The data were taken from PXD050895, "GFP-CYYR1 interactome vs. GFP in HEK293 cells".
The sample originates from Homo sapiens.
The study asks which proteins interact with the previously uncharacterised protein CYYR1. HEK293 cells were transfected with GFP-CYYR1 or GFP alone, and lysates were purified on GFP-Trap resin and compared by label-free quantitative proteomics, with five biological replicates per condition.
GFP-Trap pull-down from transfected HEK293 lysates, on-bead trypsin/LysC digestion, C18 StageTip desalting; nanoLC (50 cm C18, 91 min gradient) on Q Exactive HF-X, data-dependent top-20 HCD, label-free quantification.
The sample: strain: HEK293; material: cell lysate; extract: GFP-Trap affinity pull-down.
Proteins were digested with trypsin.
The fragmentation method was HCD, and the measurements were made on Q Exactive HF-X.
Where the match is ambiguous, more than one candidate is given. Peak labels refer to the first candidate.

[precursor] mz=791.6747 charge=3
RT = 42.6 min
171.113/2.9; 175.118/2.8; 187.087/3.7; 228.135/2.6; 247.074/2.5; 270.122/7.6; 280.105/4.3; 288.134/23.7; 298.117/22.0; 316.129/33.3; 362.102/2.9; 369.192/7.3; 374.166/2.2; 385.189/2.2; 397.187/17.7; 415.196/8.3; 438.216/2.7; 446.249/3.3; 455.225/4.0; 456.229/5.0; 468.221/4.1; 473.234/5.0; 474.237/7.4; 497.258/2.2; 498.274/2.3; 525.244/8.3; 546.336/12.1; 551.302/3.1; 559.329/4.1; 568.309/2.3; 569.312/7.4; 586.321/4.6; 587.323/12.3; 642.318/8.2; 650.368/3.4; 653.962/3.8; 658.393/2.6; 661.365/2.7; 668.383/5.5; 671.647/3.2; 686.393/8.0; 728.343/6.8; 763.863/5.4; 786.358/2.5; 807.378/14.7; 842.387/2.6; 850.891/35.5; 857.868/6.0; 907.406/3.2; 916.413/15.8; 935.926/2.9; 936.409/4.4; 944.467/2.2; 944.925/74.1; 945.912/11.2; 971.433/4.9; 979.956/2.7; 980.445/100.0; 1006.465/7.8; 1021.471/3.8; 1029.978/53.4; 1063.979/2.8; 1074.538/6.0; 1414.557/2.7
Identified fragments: b2 = 247.074; b3 = 362.102; y6-H2O^2 = 374.166; y13^2 = 857.868; y14^2 = 907.406; y16^2 = 1006.465; y17^2 = 1063.979
Sequences that fit: {"MDDPTVNWSNERYEECKEK": 0.60}
Neutral mass: 2372.002 Da